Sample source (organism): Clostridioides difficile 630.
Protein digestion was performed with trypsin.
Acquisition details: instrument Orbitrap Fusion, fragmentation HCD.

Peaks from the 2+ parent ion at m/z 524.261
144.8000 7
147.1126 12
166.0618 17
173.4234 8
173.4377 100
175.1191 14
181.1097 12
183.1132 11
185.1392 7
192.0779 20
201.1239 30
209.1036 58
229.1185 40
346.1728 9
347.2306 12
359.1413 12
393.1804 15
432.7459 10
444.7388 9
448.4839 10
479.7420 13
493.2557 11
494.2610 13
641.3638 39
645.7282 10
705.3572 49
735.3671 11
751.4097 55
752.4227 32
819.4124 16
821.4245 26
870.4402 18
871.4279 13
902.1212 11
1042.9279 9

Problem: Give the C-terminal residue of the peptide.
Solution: Lysine, K.

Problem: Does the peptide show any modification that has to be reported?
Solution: Yes: oxidation on M6.

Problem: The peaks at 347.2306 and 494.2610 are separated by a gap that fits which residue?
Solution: Gap: 147.0304 | Match: methionine (M) with oxidation | Residue mass: 147.0354

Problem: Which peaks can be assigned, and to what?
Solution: {"y1": 147.1126, "y3": 347.2306, "y4": 494.2610, "y6": 705.3572, "y7": 819.4124, "b2": 229.1185, "y6-CH4SO": 641.3638, "a2": 201.1239, "int. PNM(ox)": 359.1413}

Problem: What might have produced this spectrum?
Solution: LDNPNM(ox)SLK
Est. probability: 0.99
Alternatives: none

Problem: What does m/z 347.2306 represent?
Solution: m/z 347.2306: y3, the last 3 residues (SLK), charge 1+.

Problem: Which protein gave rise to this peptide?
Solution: Transcriptional regulator, TPR family (CD630_36680, Q181S0), residues 210 to 218.